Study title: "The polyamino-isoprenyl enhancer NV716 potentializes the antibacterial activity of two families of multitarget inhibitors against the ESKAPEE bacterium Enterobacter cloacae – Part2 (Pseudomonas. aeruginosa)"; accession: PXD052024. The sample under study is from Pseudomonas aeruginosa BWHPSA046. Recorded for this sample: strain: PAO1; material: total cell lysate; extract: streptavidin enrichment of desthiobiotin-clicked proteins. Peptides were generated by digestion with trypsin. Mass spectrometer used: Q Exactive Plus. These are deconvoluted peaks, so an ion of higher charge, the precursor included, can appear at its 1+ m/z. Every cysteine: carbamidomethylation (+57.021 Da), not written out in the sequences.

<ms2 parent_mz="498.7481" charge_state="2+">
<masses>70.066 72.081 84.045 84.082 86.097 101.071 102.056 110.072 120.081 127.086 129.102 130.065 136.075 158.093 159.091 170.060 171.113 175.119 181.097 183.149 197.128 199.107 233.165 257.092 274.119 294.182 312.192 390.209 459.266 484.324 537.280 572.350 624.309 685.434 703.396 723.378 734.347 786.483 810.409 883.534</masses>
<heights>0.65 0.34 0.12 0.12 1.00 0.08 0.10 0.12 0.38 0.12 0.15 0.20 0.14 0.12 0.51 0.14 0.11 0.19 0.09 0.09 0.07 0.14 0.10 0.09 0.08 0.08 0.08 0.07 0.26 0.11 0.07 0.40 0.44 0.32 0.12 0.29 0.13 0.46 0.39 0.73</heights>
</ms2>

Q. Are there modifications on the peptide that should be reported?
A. Nope.

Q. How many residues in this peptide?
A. The peptide has 8 residues.

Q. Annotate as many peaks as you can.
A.
175.119 → y1
390.209 → y3
537.280 → y4
624.309 → y5
723.378 → y6
810.409 → y7
274.119 → b2
158.093 → y1-NH3
72.081 → V immonium
84.045 → Q-NH3 immonium
101.071 → Q immonium
120.081 → F immonium
159.091 → W immonium

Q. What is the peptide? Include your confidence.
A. WSVSFQSR, probability 0.99

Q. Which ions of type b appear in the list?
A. b2.

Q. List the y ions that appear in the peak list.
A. y1, y3, y4, y5, y6 and y7.

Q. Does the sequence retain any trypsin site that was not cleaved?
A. None.

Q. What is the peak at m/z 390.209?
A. For m/z 390.209, the assignment is y3: the last 3 residues (QSR), charge 1+.